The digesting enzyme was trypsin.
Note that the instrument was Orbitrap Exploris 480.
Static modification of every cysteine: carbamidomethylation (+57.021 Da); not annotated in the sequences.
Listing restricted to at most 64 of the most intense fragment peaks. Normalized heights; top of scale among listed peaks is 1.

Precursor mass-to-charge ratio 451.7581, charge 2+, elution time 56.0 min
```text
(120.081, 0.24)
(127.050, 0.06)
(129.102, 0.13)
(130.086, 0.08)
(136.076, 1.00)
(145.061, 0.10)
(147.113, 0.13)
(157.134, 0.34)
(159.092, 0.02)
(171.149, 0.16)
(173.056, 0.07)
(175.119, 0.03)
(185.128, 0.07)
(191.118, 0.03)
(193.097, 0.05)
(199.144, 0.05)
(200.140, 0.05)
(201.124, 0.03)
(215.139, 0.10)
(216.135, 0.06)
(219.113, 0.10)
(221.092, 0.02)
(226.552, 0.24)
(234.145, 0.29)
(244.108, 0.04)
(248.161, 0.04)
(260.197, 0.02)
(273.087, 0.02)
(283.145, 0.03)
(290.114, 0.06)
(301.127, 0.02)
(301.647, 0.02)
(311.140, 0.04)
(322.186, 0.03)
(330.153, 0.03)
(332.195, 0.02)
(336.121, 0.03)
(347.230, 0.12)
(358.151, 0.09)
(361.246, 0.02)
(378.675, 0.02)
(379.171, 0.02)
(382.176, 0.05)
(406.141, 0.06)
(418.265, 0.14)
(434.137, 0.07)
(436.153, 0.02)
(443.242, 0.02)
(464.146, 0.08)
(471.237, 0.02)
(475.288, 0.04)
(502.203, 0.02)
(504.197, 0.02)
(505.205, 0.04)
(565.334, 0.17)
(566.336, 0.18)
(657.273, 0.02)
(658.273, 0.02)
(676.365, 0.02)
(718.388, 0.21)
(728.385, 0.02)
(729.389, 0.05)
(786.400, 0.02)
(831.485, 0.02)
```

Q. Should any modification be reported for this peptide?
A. Modifications to report: none.

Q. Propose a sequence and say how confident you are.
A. ALGWNITK (confidence 0.99)

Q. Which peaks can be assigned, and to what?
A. [(129.102, "y1-18"), (130.086, "y1-17"), (147.113, "y1"), (157.134, "a2"), (159.092, "Imm-W"), (185.128, "b2"), (248.161, "y2"), (361.246, "y3"), (443.242, "precursor-17^2"), (475.288, "y4"), (718.388, "y6")]
Another precursor seems to contribute: DGYFALSK, charge 2, m/z 450.73; its peaks: b2 173.056, y2 234.145, b3 336.121, y3 347.230, y4 418.265, y5 565.334